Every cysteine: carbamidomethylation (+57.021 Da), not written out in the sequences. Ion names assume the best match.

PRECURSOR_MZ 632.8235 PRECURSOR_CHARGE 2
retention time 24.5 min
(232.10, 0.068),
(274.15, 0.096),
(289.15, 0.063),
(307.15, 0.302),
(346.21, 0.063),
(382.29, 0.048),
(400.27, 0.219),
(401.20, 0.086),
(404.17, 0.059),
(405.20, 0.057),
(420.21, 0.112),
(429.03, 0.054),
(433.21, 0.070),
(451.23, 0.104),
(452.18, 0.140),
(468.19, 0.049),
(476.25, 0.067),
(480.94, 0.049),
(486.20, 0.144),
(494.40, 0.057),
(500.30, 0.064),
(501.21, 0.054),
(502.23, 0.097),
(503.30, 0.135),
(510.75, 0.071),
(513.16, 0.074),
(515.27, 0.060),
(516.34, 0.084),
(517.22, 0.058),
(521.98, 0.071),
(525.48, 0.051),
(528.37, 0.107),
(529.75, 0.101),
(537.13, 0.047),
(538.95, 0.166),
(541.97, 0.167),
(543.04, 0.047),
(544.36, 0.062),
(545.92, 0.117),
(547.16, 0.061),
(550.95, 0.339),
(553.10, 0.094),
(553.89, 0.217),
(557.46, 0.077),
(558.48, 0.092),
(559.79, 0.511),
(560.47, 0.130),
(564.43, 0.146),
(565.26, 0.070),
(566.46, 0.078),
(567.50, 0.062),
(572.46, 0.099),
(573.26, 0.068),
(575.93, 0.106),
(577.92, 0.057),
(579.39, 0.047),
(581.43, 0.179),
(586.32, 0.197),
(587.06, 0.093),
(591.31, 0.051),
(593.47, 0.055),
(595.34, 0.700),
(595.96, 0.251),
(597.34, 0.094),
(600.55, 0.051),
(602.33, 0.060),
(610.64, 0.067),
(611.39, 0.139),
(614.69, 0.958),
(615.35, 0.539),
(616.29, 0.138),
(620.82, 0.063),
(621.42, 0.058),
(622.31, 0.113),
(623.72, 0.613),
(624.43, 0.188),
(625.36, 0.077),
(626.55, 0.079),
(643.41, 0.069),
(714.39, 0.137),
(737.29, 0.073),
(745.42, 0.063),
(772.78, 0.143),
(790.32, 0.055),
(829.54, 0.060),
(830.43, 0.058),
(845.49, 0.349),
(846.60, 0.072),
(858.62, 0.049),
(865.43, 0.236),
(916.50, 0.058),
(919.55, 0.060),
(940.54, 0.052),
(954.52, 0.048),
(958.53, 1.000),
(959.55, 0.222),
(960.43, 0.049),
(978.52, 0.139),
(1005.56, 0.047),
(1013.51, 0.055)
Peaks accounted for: {"y3-H2O": 289.15, "y3": 307.15, "b4-H2O": 382.29, "b4": 400.27, "y4": 420.21, "a5": 500.30, "b5": 528.37, "y10++": 553.89, "b10++": 559.79, "b11++ or y11-H2O++": 595.34, "y6": 622.31, "prec-H2O++": 623.72, "b6": 643.41, "b7": 714.39, "y7": 737.29, "b8": 845.49, "b8 iso1": 846.60, "y8": 865.43, "b9-H2O": 940.54, "b9": 958.53, "b9 iso1": 959.55, "y9": 978.52}
Suggested sequence: GTKIKDAMICAG
ID confidence: 99%
Other possibilities: none close
Mods: only the fixed ones | Calculated mass: 1263.6315 Da | Error: +0.7 ppm | Explained intensity: 40% | Bonds covered: 9 of 11 | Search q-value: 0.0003 | Protein match: Chymotrypsinogen A (P00766) | Position in protein: 173-184 | Taxon: Bos taurus | Cleavage: one end was not made by the enzyme

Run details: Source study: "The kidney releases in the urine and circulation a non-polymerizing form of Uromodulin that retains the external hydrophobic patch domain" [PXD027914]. The sample derives from Homo sapiens. Experimental condition: method: Orbitrap Fusion Lumos, chymotrypsin digest, CID. For digestion, chymotrypsin was used. The technique used to fragment the peptides was CID. Fragment m/z values are accurate only to about 0.5.